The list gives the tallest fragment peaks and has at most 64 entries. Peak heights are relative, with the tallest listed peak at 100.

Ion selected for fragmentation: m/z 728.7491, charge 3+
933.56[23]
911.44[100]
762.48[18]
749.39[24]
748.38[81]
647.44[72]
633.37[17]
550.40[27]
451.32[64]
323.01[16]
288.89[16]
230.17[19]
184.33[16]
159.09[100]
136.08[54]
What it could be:
- (tmtpro)-DNVDYWVLLDPVK(tmtpro) (confidence 99%)
Mods: a TMTpro tag on the N-terminus and a TMTpro tag on K13; Elemental formula: C90[13C]14H160N18[15N]4O28; Theoretical neutral mass: 2183.2124 Da; Mass error: +6.0 ppm; Intensity explained: 80%; Bonds covered: 6 of 12; Source protein: Protocadherin-15 (Pcdh15, Q99PJ1); Location: 84-96; Protein's organism: Mus musculus; Precursor neutral mass: 2183.225 Da; Order not shown by the fragments: D1-D4, W6-L9
Annotated peaks:
933.56[23] [n/a]
911.44[100] [b(5)]
762.48[18] [y(4)]
749.39[24] [n/a]
748.38[81] [b(4)]
647.44[72] [y(3)]
633.37[17] [n/a]
550.40[27] [y(2)]
451.32[64] [y(1)]
323.01[16] [n/a]
288.89[16] [n/a]
230.17[19] [n/a]
184.33[16] [n/a]
159.09[100] [imm(W)]
136.08[54] [imm(Y)]

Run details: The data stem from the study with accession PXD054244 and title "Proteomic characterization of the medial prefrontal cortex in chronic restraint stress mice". Sample: Mus musculus. Sample conditions: material: medial prefrontal cortex. The protease used was trypsin. Measurements were performed with Orbitrap Fusion Lumos as the instrument.